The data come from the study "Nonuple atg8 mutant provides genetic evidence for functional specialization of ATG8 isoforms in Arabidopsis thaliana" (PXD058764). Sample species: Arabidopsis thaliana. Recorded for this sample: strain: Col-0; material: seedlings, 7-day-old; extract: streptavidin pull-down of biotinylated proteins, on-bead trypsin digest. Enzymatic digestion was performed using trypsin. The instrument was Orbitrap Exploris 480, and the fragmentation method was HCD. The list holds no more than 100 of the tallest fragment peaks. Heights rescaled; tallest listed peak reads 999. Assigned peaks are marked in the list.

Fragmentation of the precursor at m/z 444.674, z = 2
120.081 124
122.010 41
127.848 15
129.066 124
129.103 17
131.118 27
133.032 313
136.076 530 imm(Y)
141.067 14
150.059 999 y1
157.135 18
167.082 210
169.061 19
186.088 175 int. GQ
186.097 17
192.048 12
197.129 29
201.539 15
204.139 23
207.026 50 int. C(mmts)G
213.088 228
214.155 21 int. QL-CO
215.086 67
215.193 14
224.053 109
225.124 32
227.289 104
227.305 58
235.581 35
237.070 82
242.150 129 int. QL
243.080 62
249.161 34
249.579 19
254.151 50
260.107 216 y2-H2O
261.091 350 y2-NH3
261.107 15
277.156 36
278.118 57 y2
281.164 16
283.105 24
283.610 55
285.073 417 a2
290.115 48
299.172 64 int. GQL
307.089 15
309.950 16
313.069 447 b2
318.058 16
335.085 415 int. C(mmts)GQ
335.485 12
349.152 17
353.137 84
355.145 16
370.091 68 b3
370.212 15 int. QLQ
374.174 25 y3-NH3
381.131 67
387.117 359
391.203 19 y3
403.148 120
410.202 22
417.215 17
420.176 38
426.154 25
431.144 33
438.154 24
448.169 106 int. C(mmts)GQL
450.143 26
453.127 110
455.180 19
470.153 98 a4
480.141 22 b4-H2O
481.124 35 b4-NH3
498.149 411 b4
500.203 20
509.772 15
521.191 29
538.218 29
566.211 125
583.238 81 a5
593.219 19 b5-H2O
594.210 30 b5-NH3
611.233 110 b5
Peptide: YC(mmts)GQLQM
Reliability: 0.95
Modified residues: methylthio (MMTS) blocking on C2; Elemental formula: C36H57N9O11S3; Calculated monoisotopic mass: 887.3340 Da; Bond coverage: 5 of 6; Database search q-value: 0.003; Protein: Keratin, type I cytoskeletal 9 (KRT9, P35527); Protein positions: 405-411; Protein's organism: Homo sapiens; Observed mass: 887.333 Da